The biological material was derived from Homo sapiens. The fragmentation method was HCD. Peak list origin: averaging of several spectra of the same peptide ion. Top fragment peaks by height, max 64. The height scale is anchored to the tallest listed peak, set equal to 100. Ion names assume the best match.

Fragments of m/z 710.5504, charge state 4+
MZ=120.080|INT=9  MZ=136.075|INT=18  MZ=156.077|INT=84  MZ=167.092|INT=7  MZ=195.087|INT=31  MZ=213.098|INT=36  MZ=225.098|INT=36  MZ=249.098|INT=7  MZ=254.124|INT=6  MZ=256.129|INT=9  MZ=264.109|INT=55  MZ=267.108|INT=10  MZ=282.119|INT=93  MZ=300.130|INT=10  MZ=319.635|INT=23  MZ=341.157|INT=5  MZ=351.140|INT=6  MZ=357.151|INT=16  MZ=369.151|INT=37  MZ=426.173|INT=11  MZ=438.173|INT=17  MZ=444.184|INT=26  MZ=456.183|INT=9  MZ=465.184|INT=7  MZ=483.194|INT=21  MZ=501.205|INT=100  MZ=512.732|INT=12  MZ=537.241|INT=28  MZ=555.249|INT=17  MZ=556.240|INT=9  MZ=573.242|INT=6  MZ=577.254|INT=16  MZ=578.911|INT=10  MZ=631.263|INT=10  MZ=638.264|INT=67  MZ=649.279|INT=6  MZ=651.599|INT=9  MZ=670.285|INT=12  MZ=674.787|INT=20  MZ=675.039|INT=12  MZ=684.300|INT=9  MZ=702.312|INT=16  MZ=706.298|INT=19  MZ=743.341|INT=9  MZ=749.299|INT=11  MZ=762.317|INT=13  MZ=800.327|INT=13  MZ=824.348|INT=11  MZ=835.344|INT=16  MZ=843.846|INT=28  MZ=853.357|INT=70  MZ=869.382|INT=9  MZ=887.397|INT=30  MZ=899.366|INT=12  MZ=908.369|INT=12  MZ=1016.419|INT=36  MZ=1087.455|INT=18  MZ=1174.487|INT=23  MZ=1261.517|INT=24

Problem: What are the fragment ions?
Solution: 120.080 = imm F | 136.075 = imm Y | 156.077 = y1 | 195.087 = y2-H2O | 213.098 = y2 | 225.098 = int. HS | 249.098 = int. HE-H2O | 254.124 = a3 | 264.109 = b3-H2O | 267.108 = int. HE | 282.119 = b3 | 300.130 = y3 | 319.635 = y7^2 | 341.157 = a4 | 351.140 = b4-H2O | 357.151 = y4 | 369.151 = b4 | 426.173 = y5-H2O | 438.173 = b5-H2O | 444.184 = y5 | 456.183 = b5 | 483.194 = y6-H2O | 501.205 = y6 | 512.732 = b10^2 | 537.241 = b6-H2O | 555.249 = b6 | 577.254 = b11^2 | 631.263 = y13^2 | 638.264 = y7 | 649.279 = b13^2 | 651.599 = y20^3 | 706.298 = parent-NH3^4 | 749.299 = y8-NH3 | 762.317 = y23^3 | 800.327 = y17^2 | 824.348 = y25^3 | 835.344 = y9-H2O | 843.846 = y18^2 | 853.357 = y9 | 869.382 = b9-H2O | 887.397 = b9 | 899.366 = y19-H2O^2 | 908.369 = y19^2 | 1016.419 = y10 | 1087.455 = y11 | 1174.487 = y12 | 1261.517 = y13

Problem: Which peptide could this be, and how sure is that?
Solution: SGHSSVFGQHESGSGHSSAYSQHGSGSGH
ID confidence: 99%

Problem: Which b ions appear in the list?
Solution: b3, b4, b5, b6, b9, b10, b11 and b13.